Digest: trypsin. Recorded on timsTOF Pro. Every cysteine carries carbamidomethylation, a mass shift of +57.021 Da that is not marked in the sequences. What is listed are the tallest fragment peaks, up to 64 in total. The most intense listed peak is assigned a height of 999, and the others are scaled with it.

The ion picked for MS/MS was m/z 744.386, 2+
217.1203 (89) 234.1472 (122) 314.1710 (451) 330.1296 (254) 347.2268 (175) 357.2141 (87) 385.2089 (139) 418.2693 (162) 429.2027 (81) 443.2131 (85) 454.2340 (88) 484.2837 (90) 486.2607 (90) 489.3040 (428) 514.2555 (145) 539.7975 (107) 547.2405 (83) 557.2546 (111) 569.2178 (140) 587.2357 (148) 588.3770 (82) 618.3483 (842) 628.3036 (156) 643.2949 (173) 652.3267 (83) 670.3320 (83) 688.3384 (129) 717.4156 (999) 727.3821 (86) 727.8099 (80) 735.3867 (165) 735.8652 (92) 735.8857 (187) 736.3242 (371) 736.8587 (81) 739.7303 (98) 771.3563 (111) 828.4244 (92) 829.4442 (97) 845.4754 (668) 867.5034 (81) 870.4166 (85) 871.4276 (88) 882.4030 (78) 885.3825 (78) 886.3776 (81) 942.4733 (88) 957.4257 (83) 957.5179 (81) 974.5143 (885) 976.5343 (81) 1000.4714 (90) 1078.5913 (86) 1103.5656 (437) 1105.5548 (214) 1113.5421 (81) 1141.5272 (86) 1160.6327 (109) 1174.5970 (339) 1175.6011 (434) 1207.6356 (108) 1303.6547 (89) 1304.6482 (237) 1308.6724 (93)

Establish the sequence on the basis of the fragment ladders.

A precursor at m/z 744.386 with charge 2+ means a neutral mass of 1486.757 Da.

Take water plus a proton (19.018) as the start and read the y series from the C-terminus:
y2 234.1472: +215.1294 = maybe K + S; order not shown
y3 347.2268: +113.0796 = L/I
y4 418.2693: +71.0425 = A
y5 489.3040: +71.0347 = A
y6 618.3483: +129.0443 = E
y7 717.4156: +99.0673 = V
y8 845.4754: +128.0598 = Q
y9 974.5143: +129.0389 = E
y10 1103.5656: +129.0513 = E
y11 1174.5970: +71.0314 = A
y12 1303.6547: +129.0577 = E
From the final y ion to the whole peptide (MH+): 184.11 = maybe A + L/I; order not shown

b series, N-terminal end first, starting from the mass of a proton (1.007):
b? 314.1710: +313.1637 = a gap of unknown composition
b? 385.2089: +71.0379 = A
b? 514.2555: +129.0466 = E
b? 643.2949: +129.0394 = E
b? 771.3563: +128.0614 = Q
b? 870.4166: +99.0603 = V
b? 1141.5272: +271.1106 = maybe D + R; order not shown
Spacing between the final b ion and MH+ minus water: 328.23 = a gap of unknown composition

Together the steps give <gap 184.11>EAEEQVEAAL<gap 215.1294>, with each open stretch written as its mass. L = Leu or Ile.

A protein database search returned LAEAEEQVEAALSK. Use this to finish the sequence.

LA accounts for the 184.11 gap (calc. 184.121).
SK accounts for the 215.1294 gap (calc. 215.127).
Calculated mass 1486.752 Da; observed 1486.757 Da.

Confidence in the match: almost certain, 99%
Ion assignments: 717.4156 is y7 | 974.5143 is y9 | 618.3483 is y6 | 845.4754 is y8 | 314.1710 is b3 | 1103.5656 is y10 | 1175.6011 is y11 isotope | 489.3040 is y5 | 1174.5970 is y11 | 330.1296 is internal EAE | 735.8857 is p-H2O(2+) isotope | 347.2268 is y3 | 643.2949 is b6 | 735.3867 is p-H2O(2+) | 418.2693 is y4 | 514.2555 is b5 | 385.2089 is b4 | 234.1472 is y2 | 771.3563 is b7 | 735.8652 is p-NH3(2+) | 486.2607 is a5 | 217.1203 is y2-NH3 | 1303.6547 is y12 | 871.4276 is b8 isotope | 357.2141 is a4 | 1141.5272 is b11 | 870.4166 is b8 | 652.3267 is y12(2+) | 1113.5421 is a11